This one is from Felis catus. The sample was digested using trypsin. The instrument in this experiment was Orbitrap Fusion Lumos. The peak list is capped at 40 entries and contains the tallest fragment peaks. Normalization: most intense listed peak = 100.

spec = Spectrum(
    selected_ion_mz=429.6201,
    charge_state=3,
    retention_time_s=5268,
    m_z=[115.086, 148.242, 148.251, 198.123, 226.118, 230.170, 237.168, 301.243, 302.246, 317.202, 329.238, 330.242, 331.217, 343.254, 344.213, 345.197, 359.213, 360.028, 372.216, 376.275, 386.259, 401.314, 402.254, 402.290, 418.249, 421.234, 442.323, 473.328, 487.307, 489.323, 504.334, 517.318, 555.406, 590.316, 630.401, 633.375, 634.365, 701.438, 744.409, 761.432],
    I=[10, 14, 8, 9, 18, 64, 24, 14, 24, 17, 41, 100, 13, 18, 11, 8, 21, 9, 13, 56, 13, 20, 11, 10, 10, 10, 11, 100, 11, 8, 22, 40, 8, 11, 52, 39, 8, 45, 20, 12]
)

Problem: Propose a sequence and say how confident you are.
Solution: [TMT6plex]-STVLAIPK[TMT6plex] (confidence 99%)

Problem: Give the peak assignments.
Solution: 376.275: y1; 473.328: y2; 237.168: y2^2; 317.202: b1; 418.249: b2; 517.318: b3; 630.401: b4; 701.438: b5; 489.323: a3; 230.170: tag ion

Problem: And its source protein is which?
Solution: Transglutaminase-like domain-containing protein (F13A1, A0ABI7ZQ87), residues 625 to 632.